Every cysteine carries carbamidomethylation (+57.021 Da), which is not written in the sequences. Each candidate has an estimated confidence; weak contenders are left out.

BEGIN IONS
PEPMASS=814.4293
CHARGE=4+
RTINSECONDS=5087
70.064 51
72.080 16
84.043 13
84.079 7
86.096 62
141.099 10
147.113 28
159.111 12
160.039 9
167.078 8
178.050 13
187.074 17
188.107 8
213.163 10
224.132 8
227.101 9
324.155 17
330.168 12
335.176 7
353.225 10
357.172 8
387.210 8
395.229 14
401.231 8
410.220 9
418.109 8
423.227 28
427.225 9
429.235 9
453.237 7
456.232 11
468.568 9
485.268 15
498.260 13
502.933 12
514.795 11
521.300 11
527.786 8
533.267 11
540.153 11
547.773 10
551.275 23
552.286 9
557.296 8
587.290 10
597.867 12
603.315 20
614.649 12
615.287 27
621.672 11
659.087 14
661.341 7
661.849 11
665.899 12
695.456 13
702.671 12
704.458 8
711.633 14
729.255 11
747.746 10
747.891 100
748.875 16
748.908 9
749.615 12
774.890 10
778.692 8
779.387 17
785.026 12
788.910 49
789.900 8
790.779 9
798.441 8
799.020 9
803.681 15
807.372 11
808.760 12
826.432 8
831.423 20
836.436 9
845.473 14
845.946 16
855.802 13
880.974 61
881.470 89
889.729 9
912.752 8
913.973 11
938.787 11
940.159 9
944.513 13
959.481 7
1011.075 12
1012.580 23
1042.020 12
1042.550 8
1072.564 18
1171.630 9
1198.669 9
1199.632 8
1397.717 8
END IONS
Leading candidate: KLAGDPNLHFVESPALAPPEVQIDLAEQQK
P(correct): 90%
Modifications: none | Elemental formula: C146H232N38O46 | Matched intensity: 44% | Bonds covered: 11 of 29 | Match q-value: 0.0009 | Protein match: GTP-binding nuclear protein (L484_005609, W9SFL0) | Location: 522-551 | Order not fixed by the main ion series: K1-D5, P6-E12, S13-A15, L16-A17, P19-E20, D24-L25, A26-Q29
Annotated peaks: 70.064 immonium P, 72.080 immonium V, 86.096 immonium L/I, 147.113 y(1)+, 324.155 internal-PPE, 423.227 internal-PPEV, 485.268 b(5)+, 527.786 y(9)-H2O++, 603.315 y(5)+, 661.341 b(12)++, 747.891 y(13)++, 774.890 y(14)-NH3++, 788.910 b(15)++, 808.760 b(23)+++, 831.423 y(7)+, 836.436 b(16)-H2O++, 880.974 b(17)++, 881.470 b(17)++ iso1, 944.513 y(8)+, 1042.550 b(20)++, 1072.564 y(9)+, 1171.630 y(10)+, 1397.717 y(12)+

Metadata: The sample was obtained from Morus alba. Experimental condition: material: suspension culture cells; extract: total protein, phenol extraction, tryptic digest. Digestion was done with trypsin. Instrument used: 6550 iFunnel Q-TOF LC/MS. Fragmentation used: CID.